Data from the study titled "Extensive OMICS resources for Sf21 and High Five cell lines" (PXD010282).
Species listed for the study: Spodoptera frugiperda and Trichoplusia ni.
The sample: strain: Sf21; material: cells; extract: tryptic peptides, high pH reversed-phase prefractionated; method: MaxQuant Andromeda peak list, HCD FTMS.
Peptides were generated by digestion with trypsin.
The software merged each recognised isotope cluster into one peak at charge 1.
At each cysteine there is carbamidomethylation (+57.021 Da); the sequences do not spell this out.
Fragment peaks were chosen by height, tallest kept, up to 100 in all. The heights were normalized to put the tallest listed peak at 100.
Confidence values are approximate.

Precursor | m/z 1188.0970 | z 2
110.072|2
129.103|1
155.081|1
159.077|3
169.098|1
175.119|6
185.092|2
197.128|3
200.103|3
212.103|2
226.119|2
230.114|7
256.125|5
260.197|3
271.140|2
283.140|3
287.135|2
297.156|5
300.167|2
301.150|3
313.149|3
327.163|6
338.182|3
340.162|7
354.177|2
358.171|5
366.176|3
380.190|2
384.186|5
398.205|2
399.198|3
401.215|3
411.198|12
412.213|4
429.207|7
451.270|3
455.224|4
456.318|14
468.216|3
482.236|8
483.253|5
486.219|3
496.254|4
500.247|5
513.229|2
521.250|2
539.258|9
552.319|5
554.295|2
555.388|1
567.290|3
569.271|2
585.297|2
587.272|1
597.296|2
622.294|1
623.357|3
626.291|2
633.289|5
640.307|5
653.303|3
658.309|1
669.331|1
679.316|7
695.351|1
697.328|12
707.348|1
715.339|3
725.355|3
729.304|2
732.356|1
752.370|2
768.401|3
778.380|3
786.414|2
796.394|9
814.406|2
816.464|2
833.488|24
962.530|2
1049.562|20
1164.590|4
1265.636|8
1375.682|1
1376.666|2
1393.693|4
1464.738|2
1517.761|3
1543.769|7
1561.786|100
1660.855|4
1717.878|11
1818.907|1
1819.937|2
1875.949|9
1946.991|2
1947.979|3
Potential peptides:
1. TGAAGAAGTGVPAQTDSEPLATLYR 0.99
Formula: C101H163N29O37
Mass error: +1.3 ppm
Explained intensity: 72%
Backbone bonds with an ion: 21 of 24
Order not shown by the fragments: T1-G2, G8-T9, P19-L20
Annotation:
- 1561.79: y14
- 833.49: y7
- 1049.56: y9
- 411.20: b6-H2O
- 697.33: b10-H2O
- 1717.88: y16
- 796.39: b11-H2O
- 539.26: b8-H2O
- 1875.95: y18
- 1265.64: y11
- 482.24: b7-H2O
- 429.21: b6
- 340.16: b5-H2O
- 1543.77: y14-H2O
- 230.11: b3
- 175.12: y1
- 297.16: int(PAQ)
- 640.31: b9-H2O
- 358.17: b5
- 552.32: y4
- 500.25: b7
- 1164.59: y10
- 1393.69: y12
- 1660.86: y15
- 338.18: y2
- 715.34: b10
- 301.15: b4
- 451.27: y3
- 200.10: int(AQ)
- 401.22: a6
- 159.08: b2
- 623.36: y5
- 283.14: b4-H2O
- 197.13: int(VP)
- 1947.98: y19 13C
- 814.41: b11
- 212.10: b3-H2O
- 398.21: int(PAQT)
- 962.53: y8
- 1376.67: y12-NH3
- 513.23: int(PAQTD)
- 1946.99: y19
- 287.14: int(AGTG)
- 271.14: int(AAGA)
- 786.41: a11
- 1464.74: y13
- 816.46: y7-NH3
- 658.31: b9
- 169.10: int(PA)
- 1375.68: y12-H2O